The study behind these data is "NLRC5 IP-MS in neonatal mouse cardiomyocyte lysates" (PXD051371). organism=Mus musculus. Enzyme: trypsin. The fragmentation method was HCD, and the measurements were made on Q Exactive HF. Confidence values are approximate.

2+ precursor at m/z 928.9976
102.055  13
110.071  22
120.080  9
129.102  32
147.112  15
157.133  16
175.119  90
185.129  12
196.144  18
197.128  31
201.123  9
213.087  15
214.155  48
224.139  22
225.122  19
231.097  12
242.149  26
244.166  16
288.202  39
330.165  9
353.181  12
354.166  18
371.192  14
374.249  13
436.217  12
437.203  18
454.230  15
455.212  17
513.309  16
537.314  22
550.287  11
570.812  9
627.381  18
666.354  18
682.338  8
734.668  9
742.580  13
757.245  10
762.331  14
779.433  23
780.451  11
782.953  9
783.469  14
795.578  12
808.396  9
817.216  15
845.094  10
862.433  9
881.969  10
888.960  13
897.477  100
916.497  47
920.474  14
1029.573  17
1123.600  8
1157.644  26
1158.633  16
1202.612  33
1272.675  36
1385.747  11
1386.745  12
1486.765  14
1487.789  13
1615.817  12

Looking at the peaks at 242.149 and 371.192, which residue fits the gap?
The separation is 129.043, consistent with glutamate (E) at residue mass 129.043.

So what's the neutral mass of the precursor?
Subtract 1.00728 from the m/z and multiply the result by 2: 1855.981 Da.

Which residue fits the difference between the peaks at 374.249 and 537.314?
Difference 163.065, in line with tyrosine (Y) (residue mass 163.063).

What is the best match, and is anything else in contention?
QLETIDQLHLEYAKR (very strong)

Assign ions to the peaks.
ion	m/z
imm. E	102.055
imm. H	110.071
y1	175.119
int ET-H2O	213.087
a2	214.155
b2-H2O	224.139
b2-NH3	225.122
int ET	231.097
b2	242.149
int TID	330.165
b3-H2O	353.181
b3-NH3	354.166
b3	371.192
y3	374.249
b4-H2O	454.230
b4-NH3	455.212
y4	537.314
y9-NH3++	570.812
y5	666.354
b6-H2O	682.338
y6	779.433
y7	916.497
p-NH3++	920.474
y8	1029.573
y9	1157.644
y10	1272.675
y11	1385.747
y11 isotope	1386.745
y13	1615.817

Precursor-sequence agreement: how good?
Theoretical m/z 928.9969; mass error +0.8 ppm.